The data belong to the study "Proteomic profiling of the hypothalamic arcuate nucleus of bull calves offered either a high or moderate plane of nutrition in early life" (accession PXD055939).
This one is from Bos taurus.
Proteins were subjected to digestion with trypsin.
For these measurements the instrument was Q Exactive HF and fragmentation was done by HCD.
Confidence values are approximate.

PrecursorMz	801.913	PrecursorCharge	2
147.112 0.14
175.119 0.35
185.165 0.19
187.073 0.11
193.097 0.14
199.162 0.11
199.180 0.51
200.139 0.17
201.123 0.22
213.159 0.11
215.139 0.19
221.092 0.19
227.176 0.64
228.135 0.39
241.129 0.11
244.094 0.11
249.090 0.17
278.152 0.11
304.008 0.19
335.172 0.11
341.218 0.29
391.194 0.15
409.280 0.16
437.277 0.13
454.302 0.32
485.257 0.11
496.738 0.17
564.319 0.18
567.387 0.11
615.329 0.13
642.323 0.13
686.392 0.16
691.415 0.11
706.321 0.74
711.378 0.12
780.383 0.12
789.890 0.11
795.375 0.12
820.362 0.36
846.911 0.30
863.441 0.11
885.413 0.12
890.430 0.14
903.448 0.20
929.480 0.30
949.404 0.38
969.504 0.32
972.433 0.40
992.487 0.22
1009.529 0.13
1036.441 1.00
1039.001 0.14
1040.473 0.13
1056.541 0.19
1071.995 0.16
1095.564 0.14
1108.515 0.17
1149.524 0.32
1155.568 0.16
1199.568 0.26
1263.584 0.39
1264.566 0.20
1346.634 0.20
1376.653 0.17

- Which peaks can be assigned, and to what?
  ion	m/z
y9	1036.441
y6	706.321
b2	227.176
a2	199.180
y9-CH4SO	972.433
y8	949.404
y7	820.362
y1	175.119
y10	1149.524
b4	454.302
int(LLN)	341.218
y11-CH4SO	1199.568
y12	1376.653
y3	391.194
y6-CH4SO	642.323
b4-NH3	437.277
y8-CH4SO	885.413
b5	567.387

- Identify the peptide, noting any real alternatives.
  LLLNLSENPAM[Oxidation]TDR
How sure: almost certain
Other contenders: n/a

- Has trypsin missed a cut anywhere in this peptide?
  No.

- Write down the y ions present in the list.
  y1, y3, y6, y7, y8, y9, y10 and y12.

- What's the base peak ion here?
  The ion at m/z 1036.441 is y9, corresponding to the last 9 residues (SENPAMTDR), charge 1+.